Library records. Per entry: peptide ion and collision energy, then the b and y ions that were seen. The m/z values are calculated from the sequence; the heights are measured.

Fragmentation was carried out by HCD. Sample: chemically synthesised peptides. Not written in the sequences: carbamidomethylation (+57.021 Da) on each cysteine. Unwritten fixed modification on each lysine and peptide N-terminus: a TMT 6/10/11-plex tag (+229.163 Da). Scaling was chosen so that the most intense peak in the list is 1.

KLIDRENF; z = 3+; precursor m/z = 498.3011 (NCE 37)
928.623 0.020 <b4>
906.468 0.140 <y7>
793.384 0.120 <y6>
680.300 0.100 <y5>
607.387 0.050 <b6^2>
565.273 0.340 <y4>
542.866 0.040 <b5^2>
464.815 1.000 <b4^2>
407.302 0.430 <b3^2>
350.760 0.430 <b2^2>
294.218 0.370 <b1^2>
280.129 0.050 <y2>
166.086 0.200 <y1>

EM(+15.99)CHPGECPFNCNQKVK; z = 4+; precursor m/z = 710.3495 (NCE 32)
1348.777 0.080 <y7>
1234.734 0.110 <y6>
1074.703 0.060 <y5>
1018.527 0.170 <y13^2>
970.000 0.170 <y12^2>
960.661 0.040 <y4>
941.489 0.080 <y11^2>
876.968 0.240 <y10^2>
832.602 0.110 <y3>
803.338 0.310 <b4>
796.953 1.000 <y9^2>
748.426 0.250 <y8^2>
679.353 0.170 <y13^3>
674.892 0.410 <y7^2>
666.279 0.260 <b3>
623.746 0.070 <b8^2>
617.871 0.240 <y6^2>
543.731 0.100 <b7^2>
537.855 0.160 <y5^2>
531.638 0.110 <y9^3>
506.248 0.180 <b2>
480.834 0.110 <y4^2>
479.210 0.100 <b6^2>
475.344 0.300 <y2>
416.805 0.090 <y3^2>
402.173 0.110 <b4^2>
376.276 0.510 <y1>
359.213 0.290 <b1>

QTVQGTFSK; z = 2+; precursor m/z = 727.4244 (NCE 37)
1096.620 0.620 <y8>
1078.573 0.130 <b8>
995.572 0.360 <y7>
991.541 0.150 <b7>
896.504 0.600 <y6>
844.473 0.240 <b6>
768.445 0.780 <y5>
743.425 0.200 <b5>
711.424 0.190 <y4>
686.403 0.450 <b4>
610.376 0.300 <y3>
558.345 0.530 <b3>
463.308 0.420 <y2>
459.276 0.770 <b2>
376.276 0.450 <y1>
358.229 1.000 <b1>